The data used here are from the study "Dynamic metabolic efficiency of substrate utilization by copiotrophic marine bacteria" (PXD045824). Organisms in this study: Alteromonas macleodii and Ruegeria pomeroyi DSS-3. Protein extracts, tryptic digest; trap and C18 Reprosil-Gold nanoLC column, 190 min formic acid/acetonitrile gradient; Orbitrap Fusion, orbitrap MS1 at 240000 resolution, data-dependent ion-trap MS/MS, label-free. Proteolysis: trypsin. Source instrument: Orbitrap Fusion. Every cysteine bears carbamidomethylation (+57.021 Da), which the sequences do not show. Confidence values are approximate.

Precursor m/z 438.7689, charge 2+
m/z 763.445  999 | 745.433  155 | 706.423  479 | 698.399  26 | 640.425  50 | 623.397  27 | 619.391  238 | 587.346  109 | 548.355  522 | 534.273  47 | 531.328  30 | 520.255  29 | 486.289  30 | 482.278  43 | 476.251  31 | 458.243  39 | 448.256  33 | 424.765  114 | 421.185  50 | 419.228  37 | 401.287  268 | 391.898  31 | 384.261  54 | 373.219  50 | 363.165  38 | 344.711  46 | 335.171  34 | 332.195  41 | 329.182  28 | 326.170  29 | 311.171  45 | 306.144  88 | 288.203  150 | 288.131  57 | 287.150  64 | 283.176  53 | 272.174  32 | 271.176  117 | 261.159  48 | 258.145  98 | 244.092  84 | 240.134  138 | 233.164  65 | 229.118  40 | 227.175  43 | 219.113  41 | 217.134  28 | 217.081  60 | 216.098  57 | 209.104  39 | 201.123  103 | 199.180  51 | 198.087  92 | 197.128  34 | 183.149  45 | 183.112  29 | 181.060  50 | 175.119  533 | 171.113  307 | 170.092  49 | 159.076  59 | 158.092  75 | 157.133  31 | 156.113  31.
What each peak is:
- y1 +R, 175.119
- y2 +L, 288.203
- y3 +L, 401.287
- y4 +F, 548.355
- y5 +A, 619.391
- y6 +S, 706.423
- y7 +G, 763.445
- b2 +LG, 171.113
- b3 +S, 258.145
- b4 +A, 329.182
- b5 +F, 476.251
- y1-NH3, 158.092
- y2-NH3, 271.176
- y3-NH3, 384.261
- y4-NH3, 531.328
- y6-H2O++, 344.711
- y7-H2O, 745.433
- y7-H2O++, 373.219
- b3-H2O, 240.134
- b4-H2O, 311.171
- b5-H2O, 458.243
- a5, 448.256
- SA internal, 159.076
- GSA-H2O internal, 198.087
- LL-CO internal, 199.180
- GSA internal, 216.098
- AF internal, 219.113
- LL internal, 227.175
- FL-CO internal, 233.164
- FL internal, 261.159
- SAF-H2O internal, 288.131
- SAF internal, 306.144
- AFL internal, 332.195
- GSAF internal, 363.165
- SAFL internal, 419.228
Top candidate: LGSAFLLR - almost certain
PTMs: none; Chemical formula: C41H69N11O10; Calculated monoisotopic mass: 875.5229 Da; Precursor mass error: +0.4 ppm; Explained intensity: 79%; Bond coverage: 7 of 7; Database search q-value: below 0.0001; Taxon: Ruegeria pomeroyi; Measured neutral mass: 875.523 Da; Residues the ladder does not order: none